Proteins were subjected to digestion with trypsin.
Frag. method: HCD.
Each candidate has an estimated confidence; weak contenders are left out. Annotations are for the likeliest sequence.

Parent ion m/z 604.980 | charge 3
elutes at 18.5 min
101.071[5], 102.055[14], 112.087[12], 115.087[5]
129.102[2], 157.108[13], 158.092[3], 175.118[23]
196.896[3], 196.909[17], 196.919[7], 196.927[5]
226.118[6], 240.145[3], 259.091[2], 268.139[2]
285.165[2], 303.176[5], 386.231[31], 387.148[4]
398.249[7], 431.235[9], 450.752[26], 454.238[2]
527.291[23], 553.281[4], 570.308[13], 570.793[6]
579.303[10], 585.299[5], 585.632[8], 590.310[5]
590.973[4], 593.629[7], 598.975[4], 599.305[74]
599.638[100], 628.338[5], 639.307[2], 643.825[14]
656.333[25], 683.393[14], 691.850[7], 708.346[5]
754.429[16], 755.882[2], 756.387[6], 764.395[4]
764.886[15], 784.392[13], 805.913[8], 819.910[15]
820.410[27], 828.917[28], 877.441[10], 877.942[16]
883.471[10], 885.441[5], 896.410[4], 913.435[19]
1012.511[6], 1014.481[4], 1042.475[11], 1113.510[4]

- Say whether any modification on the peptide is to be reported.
  No modifications to list.

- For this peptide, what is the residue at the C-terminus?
  Arginine, symbol R.

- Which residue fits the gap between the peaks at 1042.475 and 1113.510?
  A residue mass of 71.037, that of alanine (A), matches the observed gap of 71.035.

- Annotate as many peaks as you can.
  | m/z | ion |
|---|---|
| 101.071 | immonium Q |
| 102.055 | immonium E |
| 112.087 | immonium R-NH3 |
| 157.108 | y1-H2O |
| 158.092 | y1-NH3 |
| 175.118 | y1 |
| 259.091 | int EE |
| 268.139 | b2-NH3 |
| 285.165 | b2 |
| 303.176 | y2 |
| 386.231 | y6++ |
| 387.148 | int EEQ |
| 398.249 | b3 |
| 431.235 | y3 |
| 450.752 | y7++ |
| 527.291 | b4 |
| 570.308 | y4-NH3 |
| 570.793 | y9-NH3++ |
| 579.303 | y9++ |
| 598.975 | p-H2O+++ |
| 599.305 | p-NH3+++ |
| 599.638 | p-NH3+++ isotope |
| 628.338 | a5 |
| 639.307 | b5-NH3 |
| 643.825 | y10++ |
| 656.333 | b5 |
| 683.393 | y5-NH3 |
| 691.850 | b11++ |
| 708.346 | y11++ |
| 754.429 | y6-NH3 |
| 755.882 | b12++ |
| 764.886 | y12++ |
| 784.392 | b6 |
| 819.910 | b13++ |
| 820.410 | y13-NH3++ |
| 828.917 | y13++ |
| 883.471 | y7-NH3 |
| 885.441 | a7 |
| 896.410 | b7-NH3 |
| 913.435 | b7 |
| 1012.511 | y8-NH3 |
| 1014.481 | a8 |
| 1042.475 | b8 |
| 1113.510 | b9 |

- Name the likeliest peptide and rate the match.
  1. RQLEEQEEALRQQR 99%

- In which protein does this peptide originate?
  Death-inducer obliterator 1 (DIDO1, Q9BTC0), residues 1491 to 1504.

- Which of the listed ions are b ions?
  b2, b3, b4, b5, b6, b7, b8, b9, b11, b12 and b13.

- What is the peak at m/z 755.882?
  The ion at m/z 755.882 is b12++, corresponding to the first 12 residues (RQLEEQEEALRQ), charge 2+.

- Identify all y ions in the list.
  y1, y2, y3, y6, y7, y9, y10, y11, y12 and y13.